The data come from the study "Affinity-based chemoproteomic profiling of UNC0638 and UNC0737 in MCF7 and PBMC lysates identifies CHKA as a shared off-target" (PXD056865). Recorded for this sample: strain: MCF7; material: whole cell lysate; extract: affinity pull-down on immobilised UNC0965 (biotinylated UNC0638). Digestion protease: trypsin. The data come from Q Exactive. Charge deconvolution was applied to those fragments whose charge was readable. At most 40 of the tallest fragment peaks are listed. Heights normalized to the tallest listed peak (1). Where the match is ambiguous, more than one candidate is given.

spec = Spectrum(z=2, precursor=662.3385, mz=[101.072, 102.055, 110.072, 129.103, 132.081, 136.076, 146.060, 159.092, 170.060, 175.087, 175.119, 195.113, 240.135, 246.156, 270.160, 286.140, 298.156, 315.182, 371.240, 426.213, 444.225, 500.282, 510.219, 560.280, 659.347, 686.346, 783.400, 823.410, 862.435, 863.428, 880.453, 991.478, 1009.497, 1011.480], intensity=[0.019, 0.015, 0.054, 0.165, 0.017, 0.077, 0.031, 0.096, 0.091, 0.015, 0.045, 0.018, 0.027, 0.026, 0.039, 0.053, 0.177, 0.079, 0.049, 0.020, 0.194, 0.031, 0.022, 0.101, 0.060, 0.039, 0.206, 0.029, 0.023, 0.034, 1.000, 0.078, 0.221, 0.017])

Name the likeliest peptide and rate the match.
WKEPPGEEPVR
ID confidence: secure
Next best: none in contention

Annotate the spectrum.
102.06 Imm-E | 159.09 Imm-W | 175.12 y(1) | 195.11 PP internal | 298.16 b(2)-NH3 | 315.18 b(2) | 371.24 y(3) | 426.21 b(3)-H2O | 444.23 b(3) | 500.28 y(4) | 510.22 PPGEE internal | 686.35 y(6) | 783.40 y(7) | 862.44 y(8)-H2O | 863.43 y(8)-NH3 | 880.45 y(8) | 991.48 y(9)-H2O | 1009.50 y(9)

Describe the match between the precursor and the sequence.
Since the calculated m/z is 662.3382, the error works out to +0.4 ppm.

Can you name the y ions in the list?
y1, y3, y4, y6, y7, y8 and y9.

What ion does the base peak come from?
mz=880.453; ion=y(8); description=the last 8 residues (PPGEEPVR), charge 1+